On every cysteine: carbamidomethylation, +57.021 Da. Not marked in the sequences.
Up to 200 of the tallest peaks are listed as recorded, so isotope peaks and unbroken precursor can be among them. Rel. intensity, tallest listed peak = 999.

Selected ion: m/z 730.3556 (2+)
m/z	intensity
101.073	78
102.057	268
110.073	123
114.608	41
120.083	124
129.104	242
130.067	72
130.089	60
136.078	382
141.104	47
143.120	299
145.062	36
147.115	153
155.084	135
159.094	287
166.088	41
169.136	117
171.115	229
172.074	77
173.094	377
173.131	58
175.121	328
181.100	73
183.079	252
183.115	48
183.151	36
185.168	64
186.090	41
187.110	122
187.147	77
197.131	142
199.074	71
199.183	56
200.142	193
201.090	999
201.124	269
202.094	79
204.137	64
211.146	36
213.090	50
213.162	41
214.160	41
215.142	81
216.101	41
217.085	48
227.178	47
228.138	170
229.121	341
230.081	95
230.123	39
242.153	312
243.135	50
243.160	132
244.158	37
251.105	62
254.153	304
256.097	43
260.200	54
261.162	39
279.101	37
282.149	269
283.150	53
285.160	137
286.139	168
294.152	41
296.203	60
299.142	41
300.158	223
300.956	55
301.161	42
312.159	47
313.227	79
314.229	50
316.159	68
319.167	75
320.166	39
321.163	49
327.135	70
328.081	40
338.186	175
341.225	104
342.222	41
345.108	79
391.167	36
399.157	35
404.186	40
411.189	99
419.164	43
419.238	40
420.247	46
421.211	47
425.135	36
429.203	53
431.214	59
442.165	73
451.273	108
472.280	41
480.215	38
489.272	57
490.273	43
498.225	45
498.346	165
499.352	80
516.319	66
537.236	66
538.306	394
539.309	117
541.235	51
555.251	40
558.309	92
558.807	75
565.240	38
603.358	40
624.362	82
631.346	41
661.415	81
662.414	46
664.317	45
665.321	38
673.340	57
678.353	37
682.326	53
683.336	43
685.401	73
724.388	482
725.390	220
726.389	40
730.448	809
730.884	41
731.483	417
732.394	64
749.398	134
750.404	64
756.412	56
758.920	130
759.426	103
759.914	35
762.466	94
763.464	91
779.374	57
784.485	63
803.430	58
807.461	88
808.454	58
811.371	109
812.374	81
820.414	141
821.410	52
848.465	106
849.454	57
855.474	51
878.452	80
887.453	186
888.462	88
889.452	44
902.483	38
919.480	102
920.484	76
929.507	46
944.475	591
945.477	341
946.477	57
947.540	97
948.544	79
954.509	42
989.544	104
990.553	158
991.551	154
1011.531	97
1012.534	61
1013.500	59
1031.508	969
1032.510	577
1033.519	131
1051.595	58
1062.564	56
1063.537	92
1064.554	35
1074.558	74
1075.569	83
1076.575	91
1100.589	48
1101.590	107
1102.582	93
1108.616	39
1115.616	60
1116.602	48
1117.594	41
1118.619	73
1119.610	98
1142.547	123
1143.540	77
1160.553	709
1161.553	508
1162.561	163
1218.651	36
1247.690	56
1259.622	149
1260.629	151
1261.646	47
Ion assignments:
175.121 y1 +R
338.186 y2 +Y
451.273 y3 +L
538.306 y4 +S
724.388 y5 +W
887.453 y6 +Y
944.475 y7 +G
1031.508 y8 +S
1160.553 y9 +E
1259.622 y10 +V
201.090 b2 +EA
300.158 b3 +V
429.203 b4 +E
321.163 y2-17
1013.500 y8-18
1142.547 y9-18
183.079 b2-18
282.149 b3-18
411.189 b4-18
498.225 b5-18
555.251 b6-18
102.057 a1
173.094 a2
143.120 int AV-28
145.062 int SG
171.115 int AV
173.131 int SL-28
183.115 int SL-18
199.074 int ES-18
201.124 int SL
217.085 int ES
229.121 int VE
136.078 imm(Y)
159.094 imm(W)
202.094 b2 M+1
230.123 int VE M+1
283.150 b3-18 M+1
301.161 b3 M+1
539.309 y4 M+1
725.390 y5 M+1
726.389 y5 M+2
888.462 y6 M+1
945.477 y7 M+1
946.477 y7 M+2
1032.510 y8 M+1
1033.519 y8 M+2
1161.553 y9 M+1
1162.561 y9 M+2
1260.629 y10 M+1
Sequence: EAVESGYWSLYR [0.99]
Elemental formula: C67H94N16O21 | Explained intensity: 48% | Backbone bonds with an ion: 10 of 11 | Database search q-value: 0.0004 | Protein's organism: Carnobacterium maltaromaticum | Neutral mass: 1458.697 Da
Likely also present: DNDPVVFLEHM(ox)K/2 at m/z 730.36, with y1 147.115, b2 230.081, y2 294.152, b3 345.108, y3 431.214, b4 442.165, b5 541.235, y5 673.340, y6 820.414, y7 919.480

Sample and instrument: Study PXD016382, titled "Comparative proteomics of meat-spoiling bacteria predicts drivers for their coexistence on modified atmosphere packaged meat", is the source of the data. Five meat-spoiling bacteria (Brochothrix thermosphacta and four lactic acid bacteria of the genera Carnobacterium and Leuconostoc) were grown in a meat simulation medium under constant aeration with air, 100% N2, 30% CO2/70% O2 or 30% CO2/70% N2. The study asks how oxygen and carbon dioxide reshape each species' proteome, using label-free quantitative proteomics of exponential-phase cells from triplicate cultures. The sample: material: bacterial cells; medium: meat simulation medium; time: exponential growth phase. The enzyme used for digestion was trypsin. Instrument: Q Exactive HF-X, HCD.